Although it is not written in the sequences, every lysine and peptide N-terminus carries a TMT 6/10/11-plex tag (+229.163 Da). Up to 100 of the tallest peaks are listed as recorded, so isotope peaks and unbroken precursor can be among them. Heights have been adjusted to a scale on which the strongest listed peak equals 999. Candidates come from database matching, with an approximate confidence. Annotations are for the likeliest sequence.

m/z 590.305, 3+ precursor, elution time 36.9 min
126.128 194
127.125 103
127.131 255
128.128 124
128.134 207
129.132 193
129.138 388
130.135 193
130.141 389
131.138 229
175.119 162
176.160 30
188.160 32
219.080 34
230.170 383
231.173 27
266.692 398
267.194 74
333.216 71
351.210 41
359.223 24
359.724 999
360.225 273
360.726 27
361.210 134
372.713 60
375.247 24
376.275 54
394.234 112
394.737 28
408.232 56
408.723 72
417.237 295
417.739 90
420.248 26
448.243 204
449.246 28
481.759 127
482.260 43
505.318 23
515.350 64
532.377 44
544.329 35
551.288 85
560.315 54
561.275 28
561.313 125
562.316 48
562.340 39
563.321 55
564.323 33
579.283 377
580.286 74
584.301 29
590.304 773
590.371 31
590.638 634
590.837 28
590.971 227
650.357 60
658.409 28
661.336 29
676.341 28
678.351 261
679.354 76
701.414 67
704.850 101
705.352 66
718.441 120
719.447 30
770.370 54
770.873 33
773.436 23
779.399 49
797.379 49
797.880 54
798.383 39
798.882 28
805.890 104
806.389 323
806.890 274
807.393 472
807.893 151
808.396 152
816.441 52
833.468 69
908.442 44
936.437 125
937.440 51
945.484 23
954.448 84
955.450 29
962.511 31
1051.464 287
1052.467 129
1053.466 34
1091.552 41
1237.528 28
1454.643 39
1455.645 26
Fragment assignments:
175.119 y_1 +R
532.377 y_2 +K
266.692 y_2^2
718.441 y_4 +GE
359.724 y_4^2
833.468 y_5 +D
417.237 y_5^2
962.511 y_6 +E
481.759 y_6^2
1091.552 y_7 +E
661.336 y_9^2 +MV
704.850 y_10^2 +S
361.210 b_1 +M
448.243 b_2 +S
579.283 b_3 +M
678.351 b_4 +V
807.393 b_5 +E
936.437 b_6 +E
1051.464 b_7 +D
1237.528 b_9 +GE
515.350 y_2-NH3
701.414 y_4-NH3
351.210 y_4-NH3^2
816.441 y_5-NH3
408.232 y_5-H2O^2
408.723 y_5-NH3^2
945.484 y_6-NH3
561.275 b_3-H2O
333.216 a_1
420.248 a_2
551.288 a_3
650.357 a_4
779.399 a_5
908.442 a_6
584.301 parent-H2O^3
590.304 parent^3
219.080 internal SM
544.329 internal GEK
230.170 intact tag
126.128 reporter
127.125 reporter
127.131 reporter
128.128 reporter
128.134 reporter
129.132 reporter
129.138 reporter
130.135 reporter
130.141 reporter
131.138 reporter
231.173 intact tag 13C
267.194 y_2^2 13C
360.225 y_4^2 13C
360.726 y_4^2 13C2
417.739 y_5^2 13C
449.246 b_2 13C
482.260 y_6^2 13C
580.286 b_3 13C
590.638 parent^3 13C
590.971 parent^3 13C2
679.354 b_4 13C
705.352 y_10^2 13C
719.447 y_4 13C
808.396 b_5 13C
937.440 b_6 13C
1052.467 b_7 13C
1053.466 b_7 13C2
Best match: MSMVEEDGEKR
Match probability: 0.99
Formula: C67[13C]8H127N17[15N]2O25S2; Bonds covered: 9 of 10; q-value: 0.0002; Source protein: Glycogen phosphorylase (Glyp, Q9XTL9); Taxon: Drosophila melanogaster; Precursor neutral mass: 1767.893 Da; Order not fixed by the main ion series: G8-E9

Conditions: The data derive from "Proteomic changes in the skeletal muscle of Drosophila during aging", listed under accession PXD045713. The material is from Drosophila melanogaster. Recorded for this sample: run type: fraction series; strain: w1118; material: thorax (skeletal muscle), male; mixed conditions: age 1 week and 8 weeks; fraction: 10. The digest was prepared with trypsin. MS/MS on Orbitrap Fusion, fragmentation by HCD.